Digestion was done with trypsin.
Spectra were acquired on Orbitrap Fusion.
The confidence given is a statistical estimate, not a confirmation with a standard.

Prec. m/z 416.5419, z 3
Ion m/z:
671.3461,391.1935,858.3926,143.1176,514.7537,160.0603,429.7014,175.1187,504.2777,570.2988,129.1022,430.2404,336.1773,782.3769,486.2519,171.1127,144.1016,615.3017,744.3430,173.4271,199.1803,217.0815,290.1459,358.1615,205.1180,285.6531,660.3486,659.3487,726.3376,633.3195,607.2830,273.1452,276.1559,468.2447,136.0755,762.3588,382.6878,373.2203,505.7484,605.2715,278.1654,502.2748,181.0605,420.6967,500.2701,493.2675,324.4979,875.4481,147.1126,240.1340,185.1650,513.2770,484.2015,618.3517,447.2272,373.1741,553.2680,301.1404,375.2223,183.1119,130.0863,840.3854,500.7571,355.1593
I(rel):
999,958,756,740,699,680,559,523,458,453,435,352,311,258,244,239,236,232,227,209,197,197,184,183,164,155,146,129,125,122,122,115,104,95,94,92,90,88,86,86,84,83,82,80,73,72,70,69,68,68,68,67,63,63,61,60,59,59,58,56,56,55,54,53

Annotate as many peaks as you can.
175.1187 is y1 +R, 290.1459 is y2 +D, 391.1935 is y3 +T, 504.2777 is y4 +L, 633.3195 is y5 +E, 762.3588 is y6 +E, 875.4481 is y7 +I, 502.2748 is y8^2+ +K, 373.1741 is b3 +DEK, 486.2519 is b4 +I, 615.3017 is b5 +E, 744.3430 is b6 +E, 493.2675 is y8-H2O^2+, 355.1593 is b3-H2O, 468.2447 is b4-H2O, 726.3376 is b6-H2O, 217.0815 is a2, 500.2701 is int(EKIE)

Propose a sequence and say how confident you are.
1. DEKIEELTDR | 0.99

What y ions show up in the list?
y1, y2, y3, y4, y5, y6, y7 and y8.

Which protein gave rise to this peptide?
Protein GrpE (grpE, A0A3E2VP92, Enterocloster citroniae), residues 70 to 79 (not unique: other genes encoding it, 2).

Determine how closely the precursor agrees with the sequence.
The calculated m/z is 416.5420, so the error is -0.2 ppm.